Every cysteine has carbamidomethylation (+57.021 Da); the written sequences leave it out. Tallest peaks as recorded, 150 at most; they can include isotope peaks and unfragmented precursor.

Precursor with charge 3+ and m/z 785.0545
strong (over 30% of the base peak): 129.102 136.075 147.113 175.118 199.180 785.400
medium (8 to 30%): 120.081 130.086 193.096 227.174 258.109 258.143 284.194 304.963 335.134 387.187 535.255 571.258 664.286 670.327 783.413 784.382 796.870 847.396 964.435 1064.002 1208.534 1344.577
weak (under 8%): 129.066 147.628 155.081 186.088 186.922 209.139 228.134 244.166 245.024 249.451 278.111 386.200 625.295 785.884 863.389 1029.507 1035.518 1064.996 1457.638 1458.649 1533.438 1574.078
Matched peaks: y1 147.113, y4 535.255, y5 664.286, y7 863.389, y8 964.435, y11 1344.577, y12 1457.638, y14++ 847.396, y18++ 1064.002, b2 227.174, b3 284.194, y1-H2O 129.102, y1-NH3 130.086, y2-H2O 258.143, y3-H2O 386.200, y3-NH3 387.187, a2 199.180, internal-QE 258.109, internal-YN 278.111, internal-GYN 335.134, imm. Y 136.075, y12 iso1 1458.649
Top candidate: LLGYNVHVLHDQTAQEMQEK
Match probability: 0.90
Calculated mass: 2352.1532 Da | Mass error: -4.9 ppm | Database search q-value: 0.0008 | Organism: Mus musculus | Order not fixed by the main ion series: Y4-V6, H7-V8, H10-Q12, A14-Q15, M17-E19

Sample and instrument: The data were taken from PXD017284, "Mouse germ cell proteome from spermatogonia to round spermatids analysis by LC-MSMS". Sample source (organism): Mus musculus. Recorded for this sample: material: male germ cells; fraction: fraction 2. Protease: trypsin. The spectra come from Q Exactive HF, and fragmentation was by HCD.